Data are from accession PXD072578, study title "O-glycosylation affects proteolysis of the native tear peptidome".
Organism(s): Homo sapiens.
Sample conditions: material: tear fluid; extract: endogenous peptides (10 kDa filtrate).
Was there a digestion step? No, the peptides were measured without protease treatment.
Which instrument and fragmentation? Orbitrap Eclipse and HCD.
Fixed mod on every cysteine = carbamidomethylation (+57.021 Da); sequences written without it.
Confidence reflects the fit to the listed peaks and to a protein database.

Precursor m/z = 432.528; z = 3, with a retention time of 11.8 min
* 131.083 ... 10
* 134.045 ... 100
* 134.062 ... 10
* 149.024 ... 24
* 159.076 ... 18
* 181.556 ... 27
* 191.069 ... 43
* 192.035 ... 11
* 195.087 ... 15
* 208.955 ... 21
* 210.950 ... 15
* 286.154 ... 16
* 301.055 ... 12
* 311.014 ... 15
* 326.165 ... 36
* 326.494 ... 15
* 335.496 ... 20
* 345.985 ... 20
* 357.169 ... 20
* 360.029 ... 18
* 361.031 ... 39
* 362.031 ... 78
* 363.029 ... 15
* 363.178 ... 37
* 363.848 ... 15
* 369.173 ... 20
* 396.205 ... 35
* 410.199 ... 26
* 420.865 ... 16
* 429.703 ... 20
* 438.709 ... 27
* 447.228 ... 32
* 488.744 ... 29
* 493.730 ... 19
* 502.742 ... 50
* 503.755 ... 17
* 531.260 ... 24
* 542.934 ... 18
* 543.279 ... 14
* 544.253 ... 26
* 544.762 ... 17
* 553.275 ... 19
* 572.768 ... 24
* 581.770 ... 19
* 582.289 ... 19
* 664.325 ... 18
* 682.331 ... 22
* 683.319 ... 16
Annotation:
134.045  y1+
191.069  y2+
286.154  b2+
410.199  b7++
429.703  b8-H2O++
438.709  b8++
493.730  b9-H2O++
502.742  b9++
544.253  b10-H2O++
553.275  b10++
572.768  b11-H2O++
581.770  b11++
664.325  b6-H2O+
682.331  b6+
Peptide call: ERHGTTHGQTGD 99%
Modifications: none
Monoisotopic mass: 1294.5650 Da
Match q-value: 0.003
Source protein: Filaggrin-2 (FLG2, Q5D862)
Measured neutral mass: 1294.562 Da
Residues the ladder does not order: E1-R2, H3-T6